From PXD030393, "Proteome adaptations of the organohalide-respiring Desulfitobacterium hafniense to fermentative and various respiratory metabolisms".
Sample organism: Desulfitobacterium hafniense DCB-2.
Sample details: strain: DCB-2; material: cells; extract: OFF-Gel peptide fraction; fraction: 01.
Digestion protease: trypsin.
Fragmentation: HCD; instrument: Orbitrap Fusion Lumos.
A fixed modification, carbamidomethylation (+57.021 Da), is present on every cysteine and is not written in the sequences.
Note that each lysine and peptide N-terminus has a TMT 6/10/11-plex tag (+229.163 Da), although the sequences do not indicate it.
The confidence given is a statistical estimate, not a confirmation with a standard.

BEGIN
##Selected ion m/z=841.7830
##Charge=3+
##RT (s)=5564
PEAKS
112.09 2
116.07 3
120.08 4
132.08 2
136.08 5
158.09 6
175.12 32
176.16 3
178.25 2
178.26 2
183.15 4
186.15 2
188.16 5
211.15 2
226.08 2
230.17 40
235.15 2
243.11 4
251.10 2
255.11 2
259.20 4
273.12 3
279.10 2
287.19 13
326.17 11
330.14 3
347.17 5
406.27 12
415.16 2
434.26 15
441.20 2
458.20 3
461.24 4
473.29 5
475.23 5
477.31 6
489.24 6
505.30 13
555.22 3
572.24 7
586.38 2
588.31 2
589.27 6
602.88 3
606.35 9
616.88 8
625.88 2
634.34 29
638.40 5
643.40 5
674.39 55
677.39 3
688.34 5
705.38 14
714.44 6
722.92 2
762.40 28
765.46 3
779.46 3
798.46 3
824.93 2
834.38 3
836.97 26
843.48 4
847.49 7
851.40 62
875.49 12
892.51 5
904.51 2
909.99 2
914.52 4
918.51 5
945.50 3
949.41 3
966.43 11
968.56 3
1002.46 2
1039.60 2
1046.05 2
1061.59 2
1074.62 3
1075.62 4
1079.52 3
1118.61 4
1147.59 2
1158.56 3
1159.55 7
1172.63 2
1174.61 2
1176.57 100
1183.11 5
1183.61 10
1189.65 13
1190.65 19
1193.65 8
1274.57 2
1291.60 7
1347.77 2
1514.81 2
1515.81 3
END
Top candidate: GFAEAGIKDPIDYVNQGDR (99%)
Modified residues: only the fixed ones; Calculated mass: 2522.3171 Da; Explained intensity: 80%; Cleavages seen: 17 of 18; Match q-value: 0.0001; Protein match: 7-cyano-7-deazaguanine synthase (queC, B8G1I4); Residues: 206-224; Measured neutral mass: 2522.327 Da; Order not fixed by the main ion series: G17-D18
Peak labels: 175.12 y_1+, 347.17 y_3+, 475.23 y_4+, 589.27 y_5+, 688.34 y_6+, 851.40 y_7+, 966.43 y_8+, 1079.52 y_9+, 1176.57 y_10+, 1291.60 y_11+, 824.93 y_12++, 909.99 y_14++, 945.50 y_15++, 287.19 b_1+, 434.26 b_2+, 505.30 b_3+, 634.34 b_4+, 705.38 b_5+, 762.40 b_6+, 875.49 b_7+, 616.88 b_8++, 1347.77 b_9+, 674.39 b_9++, 722.92 b_10++, 779.46 b_11++, 836.97 b_12++, 918.51 b_13++, 158.09 y_1-NH3+, 273.12 y_2-NH3+, 330.14 y_3-NH3+, 458.20 y_4-NH3+, 572.24 y_5-NH3+, 834.38 y_7-NH3+, 949.41 y_8-NH3+, 1158.56 y_10-H2O+, 1159.55 y_10-NH3+, 1274.57 y_11-NH3+, 259.20 a_1+, 406.27 a_2+, 477.31 a_3+, 606.35 a_4+, 677.39 a_5+, 847.49 a_7+, 183.15 int PI-CO, 211.15 int PI, 243.11 int NQ, 251.10 int DY-CO, 279.10 int DY, 326.17 int DPI, 415.16 int NQGD, 441.20 int DPID, 473.29 int KD, 489.24 int PIDY, 586.38 int IKD, 588.31 int PIDYV, 643.40 int GIKD, 112.09 imm R-NH3, 120.08 imm F, 136.08 imm Y, 230.17 cleaved tag